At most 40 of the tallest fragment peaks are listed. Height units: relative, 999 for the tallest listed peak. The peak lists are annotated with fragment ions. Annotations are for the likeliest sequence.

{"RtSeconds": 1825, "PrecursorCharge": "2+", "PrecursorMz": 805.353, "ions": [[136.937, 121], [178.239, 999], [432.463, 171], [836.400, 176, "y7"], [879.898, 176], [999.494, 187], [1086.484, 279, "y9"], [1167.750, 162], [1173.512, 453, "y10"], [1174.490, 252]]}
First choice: FAAM[Oxidation]SSYNDEGVFR
P(correct): 60%
Could also be: none

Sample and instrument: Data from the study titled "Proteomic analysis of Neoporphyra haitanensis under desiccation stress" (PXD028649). Sample origin: Pyropia haitanensis. Conditions of this sample: material: thalli; treatment: hydrated (control). The digestion used trypsin. For these measurements the instrument was Orbitrap Fusion Lumos and fragmentation was done by HCD.